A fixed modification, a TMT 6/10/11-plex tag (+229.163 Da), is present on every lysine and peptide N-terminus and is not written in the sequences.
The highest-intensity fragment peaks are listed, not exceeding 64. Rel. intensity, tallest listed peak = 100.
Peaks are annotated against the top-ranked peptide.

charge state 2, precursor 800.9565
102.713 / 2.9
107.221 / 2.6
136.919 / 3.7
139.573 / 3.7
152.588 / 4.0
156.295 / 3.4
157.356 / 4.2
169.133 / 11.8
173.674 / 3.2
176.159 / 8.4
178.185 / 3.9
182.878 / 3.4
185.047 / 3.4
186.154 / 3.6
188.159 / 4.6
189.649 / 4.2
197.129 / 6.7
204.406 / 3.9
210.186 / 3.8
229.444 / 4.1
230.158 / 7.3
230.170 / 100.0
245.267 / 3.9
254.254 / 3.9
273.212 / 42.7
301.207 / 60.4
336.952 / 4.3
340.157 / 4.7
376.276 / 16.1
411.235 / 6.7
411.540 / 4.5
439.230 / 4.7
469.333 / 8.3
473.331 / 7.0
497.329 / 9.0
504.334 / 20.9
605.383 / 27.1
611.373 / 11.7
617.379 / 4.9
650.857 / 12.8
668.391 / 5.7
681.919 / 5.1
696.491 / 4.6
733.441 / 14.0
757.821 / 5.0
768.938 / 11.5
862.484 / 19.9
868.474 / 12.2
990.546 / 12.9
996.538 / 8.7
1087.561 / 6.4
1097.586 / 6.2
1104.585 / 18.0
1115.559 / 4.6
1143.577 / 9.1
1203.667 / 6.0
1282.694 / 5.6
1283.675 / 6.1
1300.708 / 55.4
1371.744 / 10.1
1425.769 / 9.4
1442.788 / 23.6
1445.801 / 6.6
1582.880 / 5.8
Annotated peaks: 376.276: y1 | 504.334: y2 | 605.383: y3 | 733.441: y4 | 862.484: y5 | 990.546: y7 | 1104.585: y8 | 1300.708: y10 | 650.857: y10(2+) | 301.207: b1 | 497.329: b3 | 611.373: b4 | 668.391: b5 | 868.474: b7 | 996.538: b8 | 1097.586: b9 | 1087.561: y8-17 | 1282.694: y10-18 | 1283.675: y10-17 | 273.212: a1 | 469.333: a3 | 169.133: int(PV-28) | 197.129: int(PV) | 439.230: int(PVNGA) | 230.170: whole tag
Sequences that fit: {"APVNGAEQTQK": "99%"}
Modified residues: only the fixed ones; Formula: C63[13C]8H119N17[15N]2O22; Calculated monoisotopic mass: 1599.8986 Da; Precursor error: -0.1 ppm; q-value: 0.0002; Species: Canis lupus; Measured neutral mass: 1599.898 Da; Residues whose order the peaks leave open: P2-V3

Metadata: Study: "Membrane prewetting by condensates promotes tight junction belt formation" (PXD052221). Sample origin: Canis lupus familiaris. The sample: strain: MDCK-II. Peptides were generated by digestion with trypsin. Spectra from Orbitrap Fusion Lumos.